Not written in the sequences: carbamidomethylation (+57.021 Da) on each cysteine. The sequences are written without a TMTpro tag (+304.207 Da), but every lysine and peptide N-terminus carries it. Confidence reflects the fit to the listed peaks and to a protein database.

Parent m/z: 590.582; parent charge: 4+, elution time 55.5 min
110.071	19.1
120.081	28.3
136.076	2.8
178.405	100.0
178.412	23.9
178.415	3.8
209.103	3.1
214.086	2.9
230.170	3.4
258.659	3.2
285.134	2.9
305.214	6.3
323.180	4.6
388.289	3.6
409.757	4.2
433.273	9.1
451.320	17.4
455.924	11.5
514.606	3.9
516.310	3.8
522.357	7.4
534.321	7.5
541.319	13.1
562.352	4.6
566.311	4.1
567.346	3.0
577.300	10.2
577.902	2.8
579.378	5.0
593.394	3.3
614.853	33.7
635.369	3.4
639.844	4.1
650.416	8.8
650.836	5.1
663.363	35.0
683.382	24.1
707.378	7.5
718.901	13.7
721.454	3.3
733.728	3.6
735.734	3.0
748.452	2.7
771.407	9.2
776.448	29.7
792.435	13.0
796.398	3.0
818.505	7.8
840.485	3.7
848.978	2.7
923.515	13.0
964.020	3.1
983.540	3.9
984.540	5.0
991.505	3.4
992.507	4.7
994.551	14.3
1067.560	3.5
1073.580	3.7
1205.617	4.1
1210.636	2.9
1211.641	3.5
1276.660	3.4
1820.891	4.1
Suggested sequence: no confident match

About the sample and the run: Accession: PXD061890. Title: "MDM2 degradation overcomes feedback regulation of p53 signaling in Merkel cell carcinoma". Taxon: Homo sapiens. Digestion: trypsin. The mass spectrometer used was Orbitrap Fusion Lumos, with HCD as the fragmentation method.